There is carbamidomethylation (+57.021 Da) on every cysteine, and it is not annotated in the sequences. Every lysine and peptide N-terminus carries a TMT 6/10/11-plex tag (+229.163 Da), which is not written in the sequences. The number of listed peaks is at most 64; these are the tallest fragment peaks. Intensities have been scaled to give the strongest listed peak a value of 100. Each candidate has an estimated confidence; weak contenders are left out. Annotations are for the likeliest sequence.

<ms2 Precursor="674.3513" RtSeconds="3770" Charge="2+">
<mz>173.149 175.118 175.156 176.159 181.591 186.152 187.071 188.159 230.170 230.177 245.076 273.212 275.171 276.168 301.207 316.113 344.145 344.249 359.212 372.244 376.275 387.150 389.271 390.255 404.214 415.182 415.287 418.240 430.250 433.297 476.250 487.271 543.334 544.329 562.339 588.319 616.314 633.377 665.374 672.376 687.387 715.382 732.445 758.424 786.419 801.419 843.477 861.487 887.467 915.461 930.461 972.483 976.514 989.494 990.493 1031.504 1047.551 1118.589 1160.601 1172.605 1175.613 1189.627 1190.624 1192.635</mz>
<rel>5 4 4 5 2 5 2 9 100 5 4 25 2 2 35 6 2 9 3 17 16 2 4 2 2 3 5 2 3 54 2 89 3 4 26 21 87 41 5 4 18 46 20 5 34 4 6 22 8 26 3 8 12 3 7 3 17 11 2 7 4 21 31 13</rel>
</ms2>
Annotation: y1 (175.118), y4 (418.240), y9 (989.494), b1 (359.212), b2 (430.250), b3 (543.334), b4 (672.376), b5 (801.419), b6 (930.461), b7 (1031.504), intact tag (230.170)
Leading candidate: EALEEETAAR, probability 90%
Modified residues: only the fixed ones
Elemental formula: C53[13C]4H95N14[15N]O22
Calculated monoisotopic mass: 1346.6881 Da
Mass error: -0.0 ppm
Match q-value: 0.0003
Precursor neutral mass: 1346.688 Da
Order not shown by the fragments: none
Probable co-eluting peptide: AADEVAEGK (2+), giving b2 (372.244), y1 (376.275), y2 (433.297), b3 (487.271), y3 (562.339), b4 (616.314), y4 (633.377), b5 (715.382), y5 (732.445), b6 (786.419), y6 (861.487), b7 (915.461), b8 (972.483), y7 (976.514), y8 (1047.551)

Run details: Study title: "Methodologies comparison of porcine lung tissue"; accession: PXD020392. The sample originates from Sus scrofa domesticus. Sample details: material: lung tissue; tmt mix: control and hydrogen sulfide inhalation lung samples; fraction: fraction 4. Cleaved with trypsin. How were the spectra acquired? On Orbitrap Fusion Lumos, using HCD.